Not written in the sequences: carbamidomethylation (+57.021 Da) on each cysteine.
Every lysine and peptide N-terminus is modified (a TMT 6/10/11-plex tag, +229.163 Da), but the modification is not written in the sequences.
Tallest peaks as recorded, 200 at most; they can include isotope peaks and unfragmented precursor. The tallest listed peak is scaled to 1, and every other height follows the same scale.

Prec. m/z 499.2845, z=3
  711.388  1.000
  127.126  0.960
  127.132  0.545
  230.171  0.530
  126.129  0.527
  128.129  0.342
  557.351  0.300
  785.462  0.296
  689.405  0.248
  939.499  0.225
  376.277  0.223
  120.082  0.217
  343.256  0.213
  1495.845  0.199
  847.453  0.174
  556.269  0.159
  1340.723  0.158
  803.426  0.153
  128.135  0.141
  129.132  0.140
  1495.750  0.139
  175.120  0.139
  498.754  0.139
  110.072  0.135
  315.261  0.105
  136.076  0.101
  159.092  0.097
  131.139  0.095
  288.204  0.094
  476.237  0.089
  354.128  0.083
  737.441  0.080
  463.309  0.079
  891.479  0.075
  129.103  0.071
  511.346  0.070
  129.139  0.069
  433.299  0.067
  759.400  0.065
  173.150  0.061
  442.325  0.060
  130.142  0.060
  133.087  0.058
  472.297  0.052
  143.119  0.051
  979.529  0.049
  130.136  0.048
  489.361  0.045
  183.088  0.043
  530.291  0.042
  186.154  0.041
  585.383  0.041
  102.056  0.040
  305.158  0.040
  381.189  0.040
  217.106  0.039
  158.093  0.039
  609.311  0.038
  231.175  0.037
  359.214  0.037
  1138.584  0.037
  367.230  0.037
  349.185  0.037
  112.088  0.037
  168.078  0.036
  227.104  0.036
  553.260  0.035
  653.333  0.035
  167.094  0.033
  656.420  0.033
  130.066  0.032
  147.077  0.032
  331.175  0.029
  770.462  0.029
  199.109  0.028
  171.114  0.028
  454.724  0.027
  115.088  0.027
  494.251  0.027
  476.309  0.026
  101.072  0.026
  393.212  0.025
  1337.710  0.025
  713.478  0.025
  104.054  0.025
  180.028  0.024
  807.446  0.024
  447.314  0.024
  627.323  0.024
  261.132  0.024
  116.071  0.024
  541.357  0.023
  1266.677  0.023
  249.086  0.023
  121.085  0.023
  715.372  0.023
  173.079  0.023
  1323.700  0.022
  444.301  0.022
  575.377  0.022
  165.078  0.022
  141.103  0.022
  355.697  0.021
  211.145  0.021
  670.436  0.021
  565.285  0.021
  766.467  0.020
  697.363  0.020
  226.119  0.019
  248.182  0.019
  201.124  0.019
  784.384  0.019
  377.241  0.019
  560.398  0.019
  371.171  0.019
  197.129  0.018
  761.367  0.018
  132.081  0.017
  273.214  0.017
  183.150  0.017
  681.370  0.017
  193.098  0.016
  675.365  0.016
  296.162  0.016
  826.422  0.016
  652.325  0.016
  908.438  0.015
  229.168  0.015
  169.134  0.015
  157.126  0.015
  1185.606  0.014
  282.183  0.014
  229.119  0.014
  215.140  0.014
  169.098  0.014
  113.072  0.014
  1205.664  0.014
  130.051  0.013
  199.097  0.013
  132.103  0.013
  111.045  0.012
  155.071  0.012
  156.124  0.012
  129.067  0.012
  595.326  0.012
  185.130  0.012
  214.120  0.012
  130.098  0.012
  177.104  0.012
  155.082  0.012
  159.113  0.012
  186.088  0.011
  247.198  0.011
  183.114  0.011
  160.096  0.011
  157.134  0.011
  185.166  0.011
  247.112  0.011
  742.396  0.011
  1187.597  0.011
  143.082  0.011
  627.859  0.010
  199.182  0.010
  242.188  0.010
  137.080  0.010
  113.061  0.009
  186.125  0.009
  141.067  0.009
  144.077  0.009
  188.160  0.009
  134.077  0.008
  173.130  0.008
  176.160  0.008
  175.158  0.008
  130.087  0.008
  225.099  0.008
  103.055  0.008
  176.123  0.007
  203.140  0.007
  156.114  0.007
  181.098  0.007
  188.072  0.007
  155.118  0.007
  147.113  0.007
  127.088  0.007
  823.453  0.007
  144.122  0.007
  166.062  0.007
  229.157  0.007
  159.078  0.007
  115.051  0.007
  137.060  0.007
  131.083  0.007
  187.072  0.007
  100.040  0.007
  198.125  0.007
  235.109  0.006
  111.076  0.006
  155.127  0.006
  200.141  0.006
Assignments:
126.13  reporter ion
127.13  reporter ion
127.13  reporter ion
128.13  reporter ion
128.14  reporter ion
129.13  reporter ion
129.14  reporter ion
130.14  reporter ion
130.14  reporter ion
131.14  reporter ion
230.17  tag ion
231.18  tag ion isotope
315.26  a1+
343.26  b1+
376.28  y1+
442.33  b2+
463.31  y2+
557.35  b3+
670.44  b4+
711.39  y4+
785.46  b5+
826.42  y5+
939.50  y6+
1495.85  p+
Best hit: IVDIDPESK and a sodium ion in place of a proton (+21.982 Da), position not fixed by the fragments - probable
Source protein: DUF5666 domain-containing protein (H16_A0496, Q0KEC5)
Protein positions: 44-52

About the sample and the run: organism=Cupriavidus necator H16. Sample details: strain: H16; material: cells. Peptides were generated by digestion with trypsin. The data come from Q Exactive. Peaks come from MaxQuant's processed lists, in which most multiply charged fragments are given as 1+.